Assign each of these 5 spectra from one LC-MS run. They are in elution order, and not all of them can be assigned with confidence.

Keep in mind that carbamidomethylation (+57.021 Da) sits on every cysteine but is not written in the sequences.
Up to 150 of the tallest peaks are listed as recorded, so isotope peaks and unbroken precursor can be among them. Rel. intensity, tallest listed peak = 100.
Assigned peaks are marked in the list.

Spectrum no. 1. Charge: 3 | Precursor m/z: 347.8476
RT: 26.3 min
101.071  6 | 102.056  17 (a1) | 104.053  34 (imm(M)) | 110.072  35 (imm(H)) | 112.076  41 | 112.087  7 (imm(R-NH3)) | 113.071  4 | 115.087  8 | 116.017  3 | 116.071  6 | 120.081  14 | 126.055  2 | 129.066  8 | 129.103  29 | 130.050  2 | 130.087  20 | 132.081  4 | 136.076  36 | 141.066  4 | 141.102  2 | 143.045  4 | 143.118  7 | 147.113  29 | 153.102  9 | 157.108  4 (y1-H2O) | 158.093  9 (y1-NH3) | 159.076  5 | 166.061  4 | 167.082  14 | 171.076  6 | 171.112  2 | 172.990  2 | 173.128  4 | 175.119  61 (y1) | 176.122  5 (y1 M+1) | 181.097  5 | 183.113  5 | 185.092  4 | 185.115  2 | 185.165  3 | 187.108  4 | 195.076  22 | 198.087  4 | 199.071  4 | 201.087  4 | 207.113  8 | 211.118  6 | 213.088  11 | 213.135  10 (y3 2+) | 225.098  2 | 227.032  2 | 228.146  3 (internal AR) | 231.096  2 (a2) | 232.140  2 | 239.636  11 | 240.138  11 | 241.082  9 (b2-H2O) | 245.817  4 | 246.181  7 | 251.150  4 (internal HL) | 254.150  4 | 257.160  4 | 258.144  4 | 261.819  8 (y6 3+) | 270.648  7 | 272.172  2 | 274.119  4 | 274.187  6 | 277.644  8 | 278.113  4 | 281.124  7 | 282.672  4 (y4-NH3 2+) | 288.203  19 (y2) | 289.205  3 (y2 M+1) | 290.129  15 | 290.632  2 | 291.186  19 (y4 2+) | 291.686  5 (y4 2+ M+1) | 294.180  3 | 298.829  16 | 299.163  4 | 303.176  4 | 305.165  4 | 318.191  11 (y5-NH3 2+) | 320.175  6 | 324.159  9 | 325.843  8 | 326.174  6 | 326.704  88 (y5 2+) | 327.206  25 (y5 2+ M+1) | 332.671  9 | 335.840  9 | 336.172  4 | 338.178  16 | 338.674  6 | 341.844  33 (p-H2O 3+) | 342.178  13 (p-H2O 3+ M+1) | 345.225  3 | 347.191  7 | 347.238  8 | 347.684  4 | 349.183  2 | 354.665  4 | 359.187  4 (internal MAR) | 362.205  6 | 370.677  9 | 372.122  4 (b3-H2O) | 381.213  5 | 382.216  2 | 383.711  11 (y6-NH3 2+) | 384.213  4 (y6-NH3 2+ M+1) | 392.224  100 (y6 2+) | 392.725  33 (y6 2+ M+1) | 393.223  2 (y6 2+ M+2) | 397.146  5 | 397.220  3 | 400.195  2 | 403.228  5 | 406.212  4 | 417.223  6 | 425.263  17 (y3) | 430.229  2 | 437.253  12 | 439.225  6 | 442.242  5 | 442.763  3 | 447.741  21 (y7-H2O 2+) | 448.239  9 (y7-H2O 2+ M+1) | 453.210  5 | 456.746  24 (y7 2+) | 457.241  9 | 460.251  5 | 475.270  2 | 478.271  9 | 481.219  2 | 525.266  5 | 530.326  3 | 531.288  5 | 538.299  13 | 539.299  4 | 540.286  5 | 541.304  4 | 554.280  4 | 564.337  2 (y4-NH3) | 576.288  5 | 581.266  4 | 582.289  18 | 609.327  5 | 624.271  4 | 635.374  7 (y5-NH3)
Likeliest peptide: EEMARHLR - 55% or [+42.0106]-SEMARHLR - 35%

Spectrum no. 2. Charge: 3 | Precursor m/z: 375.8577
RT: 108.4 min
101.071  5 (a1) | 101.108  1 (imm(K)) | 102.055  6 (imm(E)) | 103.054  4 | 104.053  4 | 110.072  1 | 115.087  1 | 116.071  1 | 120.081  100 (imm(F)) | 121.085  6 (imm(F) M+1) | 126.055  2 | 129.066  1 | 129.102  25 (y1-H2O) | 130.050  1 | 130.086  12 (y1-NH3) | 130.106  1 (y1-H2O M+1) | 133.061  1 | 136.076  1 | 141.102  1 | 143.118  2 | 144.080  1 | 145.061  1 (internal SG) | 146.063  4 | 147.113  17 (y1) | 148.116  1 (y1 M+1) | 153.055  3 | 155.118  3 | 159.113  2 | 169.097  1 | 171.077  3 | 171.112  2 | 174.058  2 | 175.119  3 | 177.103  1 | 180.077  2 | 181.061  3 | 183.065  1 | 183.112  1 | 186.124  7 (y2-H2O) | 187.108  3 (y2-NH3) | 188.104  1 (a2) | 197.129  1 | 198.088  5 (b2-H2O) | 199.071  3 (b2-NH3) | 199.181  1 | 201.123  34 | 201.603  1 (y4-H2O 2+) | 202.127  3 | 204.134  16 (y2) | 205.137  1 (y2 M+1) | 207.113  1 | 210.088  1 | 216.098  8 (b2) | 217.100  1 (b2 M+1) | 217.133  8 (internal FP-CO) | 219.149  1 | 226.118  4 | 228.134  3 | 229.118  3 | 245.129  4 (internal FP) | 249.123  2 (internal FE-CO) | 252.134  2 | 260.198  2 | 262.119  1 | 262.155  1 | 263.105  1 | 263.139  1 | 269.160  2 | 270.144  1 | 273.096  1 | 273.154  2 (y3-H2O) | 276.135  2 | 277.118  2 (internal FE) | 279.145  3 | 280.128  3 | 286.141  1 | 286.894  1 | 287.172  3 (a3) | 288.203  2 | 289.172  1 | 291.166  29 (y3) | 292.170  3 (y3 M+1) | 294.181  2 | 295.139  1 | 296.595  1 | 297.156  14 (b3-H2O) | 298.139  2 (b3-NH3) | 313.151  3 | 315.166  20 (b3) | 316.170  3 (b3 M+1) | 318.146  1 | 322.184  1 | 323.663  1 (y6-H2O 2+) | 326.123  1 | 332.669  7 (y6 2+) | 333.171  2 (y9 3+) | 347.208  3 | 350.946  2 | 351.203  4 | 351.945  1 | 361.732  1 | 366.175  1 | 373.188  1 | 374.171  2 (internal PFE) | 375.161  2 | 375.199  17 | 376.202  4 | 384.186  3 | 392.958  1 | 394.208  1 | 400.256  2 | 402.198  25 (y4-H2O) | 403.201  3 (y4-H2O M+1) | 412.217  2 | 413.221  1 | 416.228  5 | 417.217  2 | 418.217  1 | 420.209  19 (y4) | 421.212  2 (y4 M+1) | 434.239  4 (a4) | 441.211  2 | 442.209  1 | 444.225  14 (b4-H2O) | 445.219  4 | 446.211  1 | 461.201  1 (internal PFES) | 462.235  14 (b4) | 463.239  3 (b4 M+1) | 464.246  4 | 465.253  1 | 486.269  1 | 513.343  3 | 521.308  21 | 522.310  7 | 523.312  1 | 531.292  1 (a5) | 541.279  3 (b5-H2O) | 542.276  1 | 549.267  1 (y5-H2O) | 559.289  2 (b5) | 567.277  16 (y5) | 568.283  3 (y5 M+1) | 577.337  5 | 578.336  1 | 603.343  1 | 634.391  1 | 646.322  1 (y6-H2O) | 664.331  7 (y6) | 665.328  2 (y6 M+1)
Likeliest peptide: QSVFPFESGK - 99%

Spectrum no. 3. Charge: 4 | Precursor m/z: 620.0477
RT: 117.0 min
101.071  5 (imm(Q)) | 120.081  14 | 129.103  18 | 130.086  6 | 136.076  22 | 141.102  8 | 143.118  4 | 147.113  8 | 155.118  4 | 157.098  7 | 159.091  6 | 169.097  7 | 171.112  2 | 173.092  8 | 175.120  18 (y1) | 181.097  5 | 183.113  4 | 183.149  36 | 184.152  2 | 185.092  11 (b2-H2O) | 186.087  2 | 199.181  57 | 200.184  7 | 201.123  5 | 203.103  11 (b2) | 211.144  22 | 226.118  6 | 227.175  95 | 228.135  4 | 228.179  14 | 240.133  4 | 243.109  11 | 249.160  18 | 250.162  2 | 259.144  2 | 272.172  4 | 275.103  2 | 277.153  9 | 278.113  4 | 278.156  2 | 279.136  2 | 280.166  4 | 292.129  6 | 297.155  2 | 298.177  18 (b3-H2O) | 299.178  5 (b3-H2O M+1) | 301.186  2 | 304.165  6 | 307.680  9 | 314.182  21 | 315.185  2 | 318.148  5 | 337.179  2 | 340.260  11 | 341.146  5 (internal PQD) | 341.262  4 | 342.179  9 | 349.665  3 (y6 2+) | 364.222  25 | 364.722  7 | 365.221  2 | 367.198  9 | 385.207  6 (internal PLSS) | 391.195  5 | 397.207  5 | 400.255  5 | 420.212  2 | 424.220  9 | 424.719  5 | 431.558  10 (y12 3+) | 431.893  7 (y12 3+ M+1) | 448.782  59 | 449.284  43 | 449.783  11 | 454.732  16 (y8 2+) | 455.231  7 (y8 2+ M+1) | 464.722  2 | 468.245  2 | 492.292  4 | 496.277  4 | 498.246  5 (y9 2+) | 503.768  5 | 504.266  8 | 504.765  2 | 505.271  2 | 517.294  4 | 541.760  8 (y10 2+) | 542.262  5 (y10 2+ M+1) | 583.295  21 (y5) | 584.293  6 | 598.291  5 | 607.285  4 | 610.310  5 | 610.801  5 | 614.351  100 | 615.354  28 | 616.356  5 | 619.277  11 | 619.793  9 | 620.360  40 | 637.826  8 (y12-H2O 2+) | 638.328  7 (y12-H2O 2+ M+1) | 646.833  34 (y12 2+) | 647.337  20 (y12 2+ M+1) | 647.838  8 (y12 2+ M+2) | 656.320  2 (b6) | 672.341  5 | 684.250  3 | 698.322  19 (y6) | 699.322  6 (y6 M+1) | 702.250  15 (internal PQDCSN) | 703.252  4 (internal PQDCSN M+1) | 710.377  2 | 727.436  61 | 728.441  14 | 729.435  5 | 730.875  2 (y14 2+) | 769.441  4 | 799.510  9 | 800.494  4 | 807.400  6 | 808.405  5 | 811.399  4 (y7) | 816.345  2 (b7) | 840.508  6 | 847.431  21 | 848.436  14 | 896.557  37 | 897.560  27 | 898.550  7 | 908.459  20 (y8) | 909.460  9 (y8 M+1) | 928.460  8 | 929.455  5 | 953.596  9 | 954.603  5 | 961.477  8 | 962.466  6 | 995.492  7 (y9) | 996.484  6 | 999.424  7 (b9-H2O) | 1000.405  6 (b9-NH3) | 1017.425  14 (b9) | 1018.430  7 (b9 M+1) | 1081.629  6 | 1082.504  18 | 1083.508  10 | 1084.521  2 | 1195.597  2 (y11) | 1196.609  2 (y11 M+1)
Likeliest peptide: TTLPQDCSNPAPLSSPLN[+0.9840]GVHDR - 99%

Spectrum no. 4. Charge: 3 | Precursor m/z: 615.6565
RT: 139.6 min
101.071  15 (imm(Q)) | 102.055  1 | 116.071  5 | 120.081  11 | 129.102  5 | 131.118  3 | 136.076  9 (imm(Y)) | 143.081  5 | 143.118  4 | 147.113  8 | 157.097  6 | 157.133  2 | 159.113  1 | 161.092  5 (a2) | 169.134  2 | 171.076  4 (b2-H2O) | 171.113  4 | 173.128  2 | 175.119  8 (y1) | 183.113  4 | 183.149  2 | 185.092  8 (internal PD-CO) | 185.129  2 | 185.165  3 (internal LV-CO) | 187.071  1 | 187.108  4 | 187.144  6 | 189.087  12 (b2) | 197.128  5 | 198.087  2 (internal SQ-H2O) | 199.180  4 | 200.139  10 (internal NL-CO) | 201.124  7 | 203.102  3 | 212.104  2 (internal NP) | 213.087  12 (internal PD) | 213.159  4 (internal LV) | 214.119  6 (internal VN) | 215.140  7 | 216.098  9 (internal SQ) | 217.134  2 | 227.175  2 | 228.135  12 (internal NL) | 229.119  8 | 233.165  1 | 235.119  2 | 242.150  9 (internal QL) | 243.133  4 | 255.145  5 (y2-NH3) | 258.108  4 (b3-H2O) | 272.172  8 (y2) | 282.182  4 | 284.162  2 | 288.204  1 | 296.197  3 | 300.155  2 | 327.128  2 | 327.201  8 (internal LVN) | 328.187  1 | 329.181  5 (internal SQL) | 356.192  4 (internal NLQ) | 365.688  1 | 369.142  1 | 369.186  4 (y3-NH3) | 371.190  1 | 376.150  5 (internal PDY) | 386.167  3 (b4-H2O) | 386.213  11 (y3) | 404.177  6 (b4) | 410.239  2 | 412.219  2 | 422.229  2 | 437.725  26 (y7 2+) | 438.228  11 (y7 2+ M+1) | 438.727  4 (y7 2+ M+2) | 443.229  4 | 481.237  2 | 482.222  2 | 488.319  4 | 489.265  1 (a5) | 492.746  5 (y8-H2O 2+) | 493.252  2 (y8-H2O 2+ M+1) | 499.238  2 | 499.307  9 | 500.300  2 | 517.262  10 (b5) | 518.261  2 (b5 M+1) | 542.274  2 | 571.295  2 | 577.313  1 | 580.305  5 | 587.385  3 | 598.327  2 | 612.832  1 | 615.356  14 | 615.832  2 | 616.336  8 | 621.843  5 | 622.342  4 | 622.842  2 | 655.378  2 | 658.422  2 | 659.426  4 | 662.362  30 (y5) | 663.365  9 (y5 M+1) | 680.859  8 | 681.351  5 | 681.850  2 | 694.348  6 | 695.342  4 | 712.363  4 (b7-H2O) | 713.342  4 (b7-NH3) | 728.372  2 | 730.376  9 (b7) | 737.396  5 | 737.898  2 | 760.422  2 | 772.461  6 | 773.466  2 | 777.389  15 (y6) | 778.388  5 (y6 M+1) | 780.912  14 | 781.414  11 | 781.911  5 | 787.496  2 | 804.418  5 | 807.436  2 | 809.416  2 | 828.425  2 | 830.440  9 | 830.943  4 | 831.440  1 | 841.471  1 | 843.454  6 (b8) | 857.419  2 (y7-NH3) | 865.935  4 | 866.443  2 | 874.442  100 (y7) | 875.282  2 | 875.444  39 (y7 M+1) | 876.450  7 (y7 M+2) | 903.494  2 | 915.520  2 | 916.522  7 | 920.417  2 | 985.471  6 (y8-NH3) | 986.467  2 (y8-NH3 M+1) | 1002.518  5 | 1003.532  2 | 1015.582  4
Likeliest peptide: STSQLVNLQPDYINPR - 99%

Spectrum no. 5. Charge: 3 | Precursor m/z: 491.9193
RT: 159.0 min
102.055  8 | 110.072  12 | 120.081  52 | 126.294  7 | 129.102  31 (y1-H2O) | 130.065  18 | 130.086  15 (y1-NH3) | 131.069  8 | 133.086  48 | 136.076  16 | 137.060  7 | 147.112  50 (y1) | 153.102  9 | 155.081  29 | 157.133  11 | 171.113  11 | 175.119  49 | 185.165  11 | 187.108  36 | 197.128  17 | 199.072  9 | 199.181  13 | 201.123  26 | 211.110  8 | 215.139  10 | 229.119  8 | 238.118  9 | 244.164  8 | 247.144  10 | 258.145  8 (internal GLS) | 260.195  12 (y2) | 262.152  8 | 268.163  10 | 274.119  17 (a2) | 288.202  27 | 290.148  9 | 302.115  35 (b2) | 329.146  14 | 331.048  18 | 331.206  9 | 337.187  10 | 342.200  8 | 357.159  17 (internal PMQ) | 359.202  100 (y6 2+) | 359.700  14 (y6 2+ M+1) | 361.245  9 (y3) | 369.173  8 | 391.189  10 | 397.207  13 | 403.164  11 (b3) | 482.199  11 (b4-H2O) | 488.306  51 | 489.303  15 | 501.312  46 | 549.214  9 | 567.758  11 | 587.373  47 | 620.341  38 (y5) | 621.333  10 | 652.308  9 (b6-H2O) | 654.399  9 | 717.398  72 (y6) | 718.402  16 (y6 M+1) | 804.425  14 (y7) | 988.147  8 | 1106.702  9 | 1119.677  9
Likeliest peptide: DWTPGLSPMQTLK - 99%

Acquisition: Sample source (organism): Homo sapiens. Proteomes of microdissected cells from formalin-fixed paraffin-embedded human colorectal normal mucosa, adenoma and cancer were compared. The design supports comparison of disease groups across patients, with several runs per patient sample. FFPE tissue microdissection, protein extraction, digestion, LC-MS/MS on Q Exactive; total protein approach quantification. Sample conditions: material: colorectal tissue, microdissected cells (FFPE); clinical group: normal mucosa. Digestion enzyme: trypsin. Peptide fragmentation: HCD.